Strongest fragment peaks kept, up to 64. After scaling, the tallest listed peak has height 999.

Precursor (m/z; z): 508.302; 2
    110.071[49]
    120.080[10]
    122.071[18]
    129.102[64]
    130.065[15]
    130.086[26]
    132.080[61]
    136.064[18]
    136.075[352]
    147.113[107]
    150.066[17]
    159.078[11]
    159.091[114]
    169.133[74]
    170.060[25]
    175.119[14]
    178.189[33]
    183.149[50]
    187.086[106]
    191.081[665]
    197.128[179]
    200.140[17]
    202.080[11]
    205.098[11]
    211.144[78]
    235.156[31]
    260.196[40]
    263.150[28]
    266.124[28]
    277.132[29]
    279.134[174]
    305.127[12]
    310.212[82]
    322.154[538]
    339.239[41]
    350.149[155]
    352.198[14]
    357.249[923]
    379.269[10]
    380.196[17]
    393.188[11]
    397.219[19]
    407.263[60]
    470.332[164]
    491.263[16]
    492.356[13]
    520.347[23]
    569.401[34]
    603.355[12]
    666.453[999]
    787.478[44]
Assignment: YWPVIPLK
Confidence: very high, 99%
Mods: none
Formula: C53H78N10O10
Theoretical neutral mass: 1014.5902 Da
Matched intensity: 73%
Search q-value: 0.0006
Precursor neutral mass: 1014.589 Da
Order not fixed by the main ion series: Y1-W2
Assignments: y1 at 147.113, y2 at 260.196, y3 at 357.249, y4 at 470.332, y5 at 569.401, y6 at 666.453, b2 at 350.149, y1-H2O at 129.102, y1-NH3 at 130.086, y3-H2O at 339.239, a2 at 322.154, int PV-CO at 169.133, int IP-CO at 183.149, int PV at 197.128, int IP at 211.144, int PVI at 310.212, int PVIP at 407.263, int PVIPL at 520.347, Y immonium at 136.075, W immonium at 159.091

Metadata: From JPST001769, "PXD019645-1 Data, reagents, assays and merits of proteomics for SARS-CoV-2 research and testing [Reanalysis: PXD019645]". Peptides were produced with trypsin as the protease. Spectra from Orbitrap Fusion Lumos.